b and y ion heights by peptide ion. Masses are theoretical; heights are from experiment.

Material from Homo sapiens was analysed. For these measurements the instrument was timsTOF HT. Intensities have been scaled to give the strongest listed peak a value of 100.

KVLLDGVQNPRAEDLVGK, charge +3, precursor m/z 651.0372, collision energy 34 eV
341.255 43 b3
416.287 71 y4
549.799 63 y10++
569.366 59 b5
613.828 100 y11++
691.873 60 y13++
749.386 57 y14++
768.412 80 b14++
805.928 93 y15++
824.954 74 b15++
862.471 100 y16++
874.489 84 b16++
902.999 48 b17++
912.005 100 y17++
1098.590 63 y10
1226.649 72 y11

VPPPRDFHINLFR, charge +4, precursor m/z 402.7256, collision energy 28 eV
322.187 58 y2
400.232 100 y6++
435.271 52 y3
549.314 60 y4
657.857 62 y10++
662.398 57 y5
706.383 62 y11++
799.457 47 y6
1061.553 43 y8
1433.769 70 b12

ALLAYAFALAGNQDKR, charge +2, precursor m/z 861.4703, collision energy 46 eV
298.213 64 b3
303.214 28 y2
369.250 77 b4
418.241 60 y3
532.313 29 b5
546.299 20 y4
603.350 49 b6
660.342 21 y5
717.364 87 y6
750.419 36 b7
788.401 100 y7
821.456 88 b8
901.485 90 y8
934.540 22 b9
972.522 61 y9
1005.577 32 b10
1119.591 33 y10
1190.628 38 y11
1353.691 18 y12
1424.728 21 y13
1537.812 37 y14